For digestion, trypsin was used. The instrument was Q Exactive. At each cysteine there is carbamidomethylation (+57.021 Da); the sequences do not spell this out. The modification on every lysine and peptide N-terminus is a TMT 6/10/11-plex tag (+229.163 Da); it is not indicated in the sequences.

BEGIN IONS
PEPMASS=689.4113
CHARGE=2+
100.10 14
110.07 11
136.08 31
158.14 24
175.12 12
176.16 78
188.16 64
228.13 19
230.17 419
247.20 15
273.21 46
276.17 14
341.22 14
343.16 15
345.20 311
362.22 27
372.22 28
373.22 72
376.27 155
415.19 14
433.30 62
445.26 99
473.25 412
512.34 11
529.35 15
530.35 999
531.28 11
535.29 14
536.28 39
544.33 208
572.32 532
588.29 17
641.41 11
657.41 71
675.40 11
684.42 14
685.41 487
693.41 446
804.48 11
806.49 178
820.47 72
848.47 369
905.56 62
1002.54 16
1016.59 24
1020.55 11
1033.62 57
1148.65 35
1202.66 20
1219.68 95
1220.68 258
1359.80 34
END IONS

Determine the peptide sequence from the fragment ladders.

The precursor has m/z 689.4113 and charge 2+, which gives a neutral mass of 1376.808 Da.

Series: y; read from: C-terminus; start: water plus a proton (19.018):
y1 376.27: +357.25 = K(+229.16)
y2 433.30: +57.03 = G
y3 530.35: +97.05 = P
y4 693.41: +163.06 = Y
y5 806.49: +113.08 = L/I
y6 905.56: +99.07 = V
y7 1033.62: +128.06 = Q
Step from the last y ion to MH+: 344.20 = D with the terminal +229.16

Start at 1.007 (a proton) and follow the b series from the N-terminus:
b1 345.20: +344.19 = D with the terminal +229.16
b2 473.25: +128.05 = Q
b3 572.32: +99.07 = V
b4 685.41: +113.09 = L/I
b5 848.47: +163.06 = Y
b7 1002.54: +154.07 = a gap consistent with G + P
End of the b ladder to MH+ - H2O: 357.26 = K(+229.16)

The matching sequence is DQVIYPGK, which has a calculated mass of 1376.807 Da. The steps do not tell L from I, so the letters chosen there are not shown by the ladders.

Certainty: 0.99
Peaks accounted for: 376.27 = y1 +K, 433.30 = y2 +G, 530.35 = y3 +P, 693.41 = y4 +Y, 806.49 = y5 +I, 905.56 = y6 +V, 1033.62 = y7 +Q, 345.20 = b1 +D, 473.25 = b2 +Q, 572.32 = b3 +V, 685.41 = b4 +I, 848.47 = b5 +Y, 1002.54 = b7 +PG, 512.34 = y3-H2O, 675.40 = y4-H2O, 1016.59 = y7-NH3, 445.26 = a2, 544.33 = a3, 657.41 = a4, 820.47 = a5, 228.13 = int. QV, 341.22 = int. QVI, 136.08 = imm Y, 230.17 = intact tag